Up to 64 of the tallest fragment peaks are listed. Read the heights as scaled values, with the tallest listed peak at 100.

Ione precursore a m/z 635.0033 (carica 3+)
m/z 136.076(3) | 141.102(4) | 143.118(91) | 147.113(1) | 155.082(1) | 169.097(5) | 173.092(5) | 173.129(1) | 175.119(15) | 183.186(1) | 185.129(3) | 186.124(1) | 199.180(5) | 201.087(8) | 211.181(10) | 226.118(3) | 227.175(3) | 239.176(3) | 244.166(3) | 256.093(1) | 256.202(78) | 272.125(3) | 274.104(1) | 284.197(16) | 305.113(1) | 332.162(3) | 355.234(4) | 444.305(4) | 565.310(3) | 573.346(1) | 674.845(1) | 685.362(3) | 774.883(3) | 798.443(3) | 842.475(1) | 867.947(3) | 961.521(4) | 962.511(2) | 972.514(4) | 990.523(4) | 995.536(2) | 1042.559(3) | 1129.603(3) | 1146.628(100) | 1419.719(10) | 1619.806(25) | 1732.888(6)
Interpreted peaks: 175.119: y1 | 444.305: y3 | 573.346: y4 | 1146.628: y9 | 674.845: y11^2 | 1419.719: y12 | 774.883: y13^2 | 1619.806: y14 | 1732.888: y15 | 284.197: b2 | 355.234: b3 | 685.362: y5-NH3 | 798.443: y6-NH3 | 1129.603: y9-NH3 | 143.118: a1 | 256.202: a2 | 141.102: int(PA-CO) | 169.097: int(PA) | 173.092: int(AE-CO) | 185.129: int(LA) | 201.087: int(AE) | 256.093: int(ASD-H2O) | 272.125: int(AEA) | 274.104: int(ASD) | 332.162: int(PAY) | 136.076: Imm-Y
Putative peptide: [Carbamidomethyl]-LLAEASDPAYLEEIRR - probable
Modifications: carbamidomethylation on the N-terminus
Theoretical neutral mass: 1901.9847 Da
Share of listed intensity explained: 87%
Bonds covered: 9 of 15

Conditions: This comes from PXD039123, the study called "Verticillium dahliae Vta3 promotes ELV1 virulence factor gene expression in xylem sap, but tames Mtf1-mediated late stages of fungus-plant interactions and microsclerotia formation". The origin of the sample is Verticillium dahliae JR2. The sample: strain: JR2; material: mycelium; medium: potato dextrose medium; time: 5 days growth; extract: GFP-Trap pull-down eluate. The sample was digested using trypsin. Instrument used: Q Exactive HF. Note that fragments of known charge are reported as if singly charged.